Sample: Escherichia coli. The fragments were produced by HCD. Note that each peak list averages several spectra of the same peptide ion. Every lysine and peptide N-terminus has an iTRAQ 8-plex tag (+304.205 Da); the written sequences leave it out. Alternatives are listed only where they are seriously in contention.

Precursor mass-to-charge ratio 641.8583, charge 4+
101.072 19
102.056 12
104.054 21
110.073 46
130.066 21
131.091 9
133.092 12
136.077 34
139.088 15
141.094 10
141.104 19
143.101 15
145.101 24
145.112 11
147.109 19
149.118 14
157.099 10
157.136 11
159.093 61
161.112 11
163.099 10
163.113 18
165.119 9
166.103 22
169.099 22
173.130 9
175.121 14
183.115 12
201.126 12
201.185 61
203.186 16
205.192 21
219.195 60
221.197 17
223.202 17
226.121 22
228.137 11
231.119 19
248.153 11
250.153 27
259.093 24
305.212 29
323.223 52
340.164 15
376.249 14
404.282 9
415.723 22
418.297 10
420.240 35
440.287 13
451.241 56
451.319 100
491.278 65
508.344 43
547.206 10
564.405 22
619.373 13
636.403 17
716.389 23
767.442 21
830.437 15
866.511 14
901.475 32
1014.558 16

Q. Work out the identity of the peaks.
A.
mz,ion
451.319,y1 +K
508.344,y2 +G
636.403,y3 +Q
767.442,y4 +M
866.511,y5 +V
420.240,b1 +D
491.278,b2 +A
716.389,b4 +PQ
830.437,b5 +N
901.475,b6 +A
1014.558,b7 +I
619.373,y3-NH3
228.137,int IGG
340.164,int PQN
101.072,Imm-Q
104.054,Imm-M
159.093,Imm-W
305.212,tag ion

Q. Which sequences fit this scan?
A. DAPQNAIIGGASLWVMQGK 0.99

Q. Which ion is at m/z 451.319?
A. m/z 451.319 is y1: the last residue (K), charge 1+.

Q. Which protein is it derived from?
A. sn-glycerol-3-phosphate-binding periplasmic protein UgpB (ugpB, P0AG80), residues 298 to 316.